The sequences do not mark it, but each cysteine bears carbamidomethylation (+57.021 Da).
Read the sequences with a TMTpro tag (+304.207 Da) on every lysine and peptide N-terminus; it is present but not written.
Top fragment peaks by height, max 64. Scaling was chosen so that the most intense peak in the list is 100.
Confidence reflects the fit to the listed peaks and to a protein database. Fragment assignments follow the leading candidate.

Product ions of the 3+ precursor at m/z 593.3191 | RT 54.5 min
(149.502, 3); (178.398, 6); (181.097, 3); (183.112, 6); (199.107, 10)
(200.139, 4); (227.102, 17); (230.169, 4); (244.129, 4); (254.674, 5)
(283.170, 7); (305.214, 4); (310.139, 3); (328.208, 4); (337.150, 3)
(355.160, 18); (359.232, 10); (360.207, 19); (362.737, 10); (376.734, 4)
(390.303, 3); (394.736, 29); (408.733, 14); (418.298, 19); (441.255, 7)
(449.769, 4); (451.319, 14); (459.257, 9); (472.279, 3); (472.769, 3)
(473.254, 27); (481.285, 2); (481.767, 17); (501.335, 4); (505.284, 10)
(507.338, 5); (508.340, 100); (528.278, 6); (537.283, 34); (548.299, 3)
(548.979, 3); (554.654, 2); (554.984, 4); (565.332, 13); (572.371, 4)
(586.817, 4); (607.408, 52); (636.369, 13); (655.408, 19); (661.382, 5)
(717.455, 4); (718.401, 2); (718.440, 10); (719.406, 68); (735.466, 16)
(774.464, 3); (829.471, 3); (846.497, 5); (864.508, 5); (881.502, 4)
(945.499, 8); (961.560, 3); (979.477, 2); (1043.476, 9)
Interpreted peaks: y1 +K = 451.319, y2 +G = 508.340, y2 2+ = 254.674, y3 +V = 607.408, y4 +Q = 735.466, y5 +E = 864.508, y6 +P = 961.560, y6 2+ = 481.285, b1 +I = 418.298, b2 +M(+15.99) = 565.332, b3 +A = 636.369, b6 +T(+79.97)PE = 1043.476, y4-H2O = 717.455, y4-NH3 = 718.440, y5-H2O = 846.497, y6-H2O 2+ = 472.279, y6-NH3 2+ = 472.769, b2-CH4SO = 501.335, b3-CH4SO = 572.371, b4-H3PO4 = 719.406, b6-H3PO4 = 945.499, b6-CH4SO = 979.477, a1 = 390.303, int(PE-CO) = 199.107, int(PE) = 227.102, int(PEQ-H2O) = 337.150, int(PEQ) = 355.160, tag ion = 305.214
Proposed peptide: IM(+15.99)AT(+79.97)PEQVGK - confident
Mods: oxidation on M2 and phosphorylation on T4
Chemical formula: C62[13C]14H131N14[15N]4O25PS
Theoretical neutral mass: 1776.9342 Da
Share of listed intensity explained: 58%
Bonds covered: 9 of 9
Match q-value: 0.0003
From protein: X-ray repair cross-complementing protein 6 (XRCC6, P12956)
Residues: 452-461
Stretches of unproven order: none

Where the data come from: The sample comes from Homo sapiens. Sample conditions: extract: phosphopeptide enrichment (Fe-NTA). Proteolysis was carried out with trypsin. Spectra from Orbitrap Fusion Lumos, fragmentation method HCD.